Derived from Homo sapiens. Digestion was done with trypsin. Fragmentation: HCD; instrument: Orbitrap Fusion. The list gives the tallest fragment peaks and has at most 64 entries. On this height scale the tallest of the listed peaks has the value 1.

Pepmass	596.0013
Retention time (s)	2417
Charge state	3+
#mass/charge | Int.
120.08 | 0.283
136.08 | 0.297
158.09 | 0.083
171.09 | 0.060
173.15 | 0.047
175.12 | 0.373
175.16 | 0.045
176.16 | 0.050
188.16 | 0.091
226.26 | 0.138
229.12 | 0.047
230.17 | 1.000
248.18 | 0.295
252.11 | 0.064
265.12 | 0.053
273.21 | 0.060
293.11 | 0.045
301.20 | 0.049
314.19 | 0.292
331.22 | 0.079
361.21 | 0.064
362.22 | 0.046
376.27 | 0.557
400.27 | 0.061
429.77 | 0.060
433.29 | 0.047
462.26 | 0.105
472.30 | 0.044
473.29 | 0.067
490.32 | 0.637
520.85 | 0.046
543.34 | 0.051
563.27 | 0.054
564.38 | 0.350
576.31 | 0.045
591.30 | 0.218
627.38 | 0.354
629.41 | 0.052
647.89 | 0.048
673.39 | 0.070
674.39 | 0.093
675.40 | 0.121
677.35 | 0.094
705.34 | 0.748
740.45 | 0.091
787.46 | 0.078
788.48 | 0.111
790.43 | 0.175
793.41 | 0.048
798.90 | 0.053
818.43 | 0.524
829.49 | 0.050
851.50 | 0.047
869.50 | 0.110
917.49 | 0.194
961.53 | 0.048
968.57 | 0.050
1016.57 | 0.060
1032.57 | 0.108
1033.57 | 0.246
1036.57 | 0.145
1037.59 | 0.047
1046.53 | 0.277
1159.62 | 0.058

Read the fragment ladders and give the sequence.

A precursor at m/z 596.0013 with charge 3+ means a neutral mass of 1784.982 Da.

With water plus a proton (19.018) as the starting point, the y ladder from the C-terminus reads:
y1 376.27: +357.25 = K(+229.16)
y2 490.32: +114.05 = N
y3 627.38: +137.06 = H
y4 740.45: +113.07 = L/I
y5 869.50: +129.05 = E
y6 968.57: +99.07 = V
MH+ exceeds the last y ion by 817.42, corresponding to an unassigned stretch

With a proton (1.007) as the starting point, the b ladder from the N-terminus reads:
b1 331.22: +330.21 = T with the terminal +229.16
b2 462.26: +131.04 = M
b3 591.30: +129.04 = E
b4 705.34: +114.04 = N
b5 818.43: +113.09 = L/I
b6 917.49: +99.06 = V
b7 1046.53: +129.04 = E
b8 1159.62: +113.09 = L/I
What remains between the final b ion and the whole peptide (MH+, less water)? 608.36 = an unassigned stretch

[TMT6plex]-TMENLVELHNK[TMT6plex] is the matched peptide, and its calculated mass is 1784.986 Da. The mass differences alone cannot distinguish L from I.

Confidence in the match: very strong, 99%
Ions assigned: y1+ = 376.27 | y2+ = 490.32 | y3+ = 627.38 | y3++ = 314.19 | y4+ = 740.45 | y5+ = 869.50 | y6+ = 968.57 | b1+ = 331.22 | b2+ = 462.26 | b3+ = 591.30 | b4+ = 705.34 | b5+ = 818.43 | b6+ = 917.49 | b7+ = 1046.53 | b8+ = 1159.62 | y2-NH3+ = 473.29 | y4-NH3++ = 362.22 | y5-H2O+ = 851.50 | a4+ = 677.35 | a5+ = 790.43 | int VE = 229.12 | cleaved tag = 230.17